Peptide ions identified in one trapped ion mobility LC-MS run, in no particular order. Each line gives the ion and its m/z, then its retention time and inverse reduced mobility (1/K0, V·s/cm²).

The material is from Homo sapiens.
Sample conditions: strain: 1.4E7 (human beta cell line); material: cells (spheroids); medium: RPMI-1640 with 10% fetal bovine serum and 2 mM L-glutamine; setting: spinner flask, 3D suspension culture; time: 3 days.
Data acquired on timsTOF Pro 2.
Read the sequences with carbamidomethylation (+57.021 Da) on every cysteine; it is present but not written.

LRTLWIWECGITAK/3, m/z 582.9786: 37.4 min, 1/K0 0.828
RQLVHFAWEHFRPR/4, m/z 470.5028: 24.1 min, 1/K0 0.757
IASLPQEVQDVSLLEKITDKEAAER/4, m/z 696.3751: 38.2 min, 1/K0 0.874
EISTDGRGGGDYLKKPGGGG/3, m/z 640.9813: 11.8 min, 1/K0 0.909
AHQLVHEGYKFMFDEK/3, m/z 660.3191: 22.6 min, 1/K0 0.911
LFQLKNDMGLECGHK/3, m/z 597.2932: 24.1 min, 1/K0 0.859
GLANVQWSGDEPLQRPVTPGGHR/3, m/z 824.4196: 25.8 min, 1/K0 0.957
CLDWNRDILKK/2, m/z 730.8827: 22.6 min, 1/K0 1.009
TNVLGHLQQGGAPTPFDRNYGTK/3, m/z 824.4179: 25.6 min, 1/K0 0.959
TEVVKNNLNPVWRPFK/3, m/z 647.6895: 26.7 min, 1/K0 0.852
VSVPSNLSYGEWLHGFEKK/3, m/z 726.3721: 34.3 min, 1/K0 0.932
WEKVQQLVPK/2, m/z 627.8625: 20.8 min, 1/K0 0.958
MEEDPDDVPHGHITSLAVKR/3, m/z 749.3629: 17.4 min, 1/K0 0.922
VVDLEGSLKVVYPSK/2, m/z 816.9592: 31.0 min, 1/K0 1.097
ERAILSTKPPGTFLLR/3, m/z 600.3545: 29.1 min, 1/K0 0.826
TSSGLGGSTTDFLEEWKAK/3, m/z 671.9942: 34.1 min, 1/K0 0.898
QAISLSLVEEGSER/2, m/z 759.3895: 31.1 min, 1/K0 1.007
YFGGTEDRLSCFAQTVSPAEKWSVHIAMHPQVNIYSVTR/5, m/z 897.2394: 36.6 min, 1/K0 1.096